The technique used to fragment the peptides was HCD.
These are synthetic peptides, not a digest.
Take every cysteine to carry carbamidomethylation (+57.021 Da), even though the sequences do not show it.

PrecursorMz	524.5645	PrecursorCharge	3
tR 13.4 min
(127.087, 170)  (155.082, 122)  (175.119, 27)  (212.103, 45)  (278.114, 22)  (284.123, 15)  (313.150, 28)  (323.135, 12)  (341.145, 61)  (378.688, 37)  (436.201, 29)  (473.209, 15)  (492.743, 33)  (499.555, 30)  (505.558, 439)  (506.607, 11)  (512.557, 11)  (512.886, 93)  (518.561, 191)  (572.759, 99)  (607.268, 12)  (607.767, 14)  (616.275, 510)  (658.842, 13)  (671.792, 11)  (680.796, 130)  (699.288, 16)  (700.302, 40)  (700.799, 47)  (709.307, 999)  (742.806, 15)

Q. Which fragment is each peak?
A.
mz,ion
127.09,a2
155.08,b2
175.12,y1
212.10,b3
284.12,PGE internal
313.15,a4
323.14,b4-H2O
341.15,b4
378.69,y6++
436.20,y7++
473.21,y12+++
492.74,y8++
505.56,y13+++
518.56,precursor-H2O+++
572.76,y9++
607.27,y10-H2O++
607.77,y10-NH3++
616.28,y10++
671.79,y11-H2O++
680.80,y11++
699.29,b13++
700.30,y12-H2O++
700.80,y12-NH3++
709.31,y12++

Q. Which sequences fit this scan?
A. GPGESCLDRGCAHR
Confidence: 0.99